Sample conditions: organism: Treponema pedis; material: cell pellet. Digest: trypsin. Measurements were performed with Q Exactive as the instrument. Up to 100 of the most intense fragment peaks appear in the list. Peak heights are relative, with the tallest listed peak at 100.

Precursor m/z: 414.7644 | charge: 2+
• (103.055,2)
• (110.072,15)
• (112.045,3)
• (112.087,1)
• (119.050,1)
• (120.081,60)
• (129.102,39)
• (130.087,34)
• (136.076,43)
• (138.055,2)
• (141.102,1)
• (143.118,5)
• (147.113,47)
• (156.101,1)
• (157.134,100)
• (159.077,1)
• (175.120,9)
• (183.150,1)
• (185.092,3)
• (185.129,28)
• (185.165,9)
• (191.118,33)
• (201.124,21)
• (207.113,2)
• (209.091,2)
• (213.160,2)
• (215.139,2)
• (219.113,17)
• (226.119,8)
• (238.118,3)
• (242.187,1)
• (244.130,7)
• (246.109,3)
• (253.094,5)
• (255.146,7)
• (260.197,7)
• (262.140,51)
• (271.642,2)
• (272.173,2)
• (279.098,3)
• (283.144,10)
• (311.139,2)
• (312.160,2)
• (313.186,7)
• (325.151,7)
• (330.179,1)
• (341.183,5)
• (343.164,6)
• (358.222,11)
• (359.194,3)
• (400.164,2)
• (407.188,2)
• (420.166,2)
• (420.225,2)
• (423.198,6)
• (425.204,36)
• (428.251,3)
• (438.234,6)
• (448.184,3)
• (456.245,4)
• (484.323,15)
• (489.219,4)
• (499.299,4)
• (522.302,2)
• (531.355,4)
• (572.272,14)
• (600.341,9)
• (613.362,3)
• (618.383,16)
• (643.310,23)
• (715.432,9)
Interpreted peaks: y1 +K = 147.113, y2 +I = 260.197, y5 +ASI = 531.355, y6 +S = 618.383, y7 +P = 715.432, y7²⁺ = 358.222, b5 = 456.245, y1-H2O = 129.102, y1-NH3 = 130.087, y2-H2O = 242.187, b5-H2O = 438.234, a2 = 183.150, a5 = 428.251
Match: LPSASIIK - 0.98
Modifications: none
Calculated mass: 827.5117 Da
Precursor error: +3.1 ppm
Share of listed intensity explained: 23%
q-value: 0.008
From protein: ABC transporter permease (TPE_1413, S5ZZW2)
Protein positions: 365-372
Residues the ladder does not order: A4-S5